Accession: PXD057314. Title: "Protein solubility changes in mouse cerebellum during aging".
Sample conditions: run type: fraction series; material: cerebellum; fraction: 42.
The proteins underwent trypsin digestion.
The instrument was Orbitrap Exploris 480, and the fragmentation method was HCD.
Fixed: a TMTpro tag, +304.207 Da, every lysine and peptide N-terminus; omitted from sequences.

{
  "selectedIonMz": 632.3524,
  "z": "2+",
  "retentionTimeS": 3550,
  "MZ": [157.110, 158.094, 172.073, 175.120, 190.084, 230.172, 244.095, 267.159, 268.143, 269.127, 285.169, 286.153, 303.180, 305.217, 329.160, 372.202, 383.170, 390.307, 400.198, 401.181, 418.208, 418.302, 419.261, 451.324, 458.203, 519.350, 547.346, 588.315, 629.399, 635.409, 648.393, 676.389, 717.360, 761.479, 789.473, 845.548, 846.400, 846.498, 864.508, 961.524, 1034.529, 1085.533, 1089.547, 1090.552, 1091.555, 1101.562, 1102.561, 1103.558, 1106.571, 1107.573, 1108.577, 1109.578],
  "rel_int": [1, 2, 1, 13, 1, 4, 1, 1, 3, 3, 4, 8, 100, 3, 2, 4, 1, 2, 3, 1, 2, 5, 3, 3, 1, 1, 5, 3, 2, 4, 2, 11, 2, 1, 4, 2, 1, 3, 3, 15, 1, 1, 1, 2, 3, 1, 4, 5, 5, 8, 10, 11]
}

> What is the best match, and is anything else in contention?
LEELGDQR
Match confidence: high, 99%
Alternatives: none

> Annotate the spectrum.
ion	m/z
y1-H2O	157.110
y1-NH3	158.094
y1	175.120
internal-DQ	244.095
y2-H2O	285.169
y2-NH3	286.153
y2	303.180
cleaved tag	305.217
a1	390.307
y3-H2O	400.198
y3-NH3	401.181
y3	418.208
b1	418.302
y4-NH3	458.203
a2	519.350
b2	547.346
y5	588.315
a3	648.393
b3	676.389
y6	717.360
a4	761.479
b4	789.473
y7	846.400
b5	846.498
b6	961.524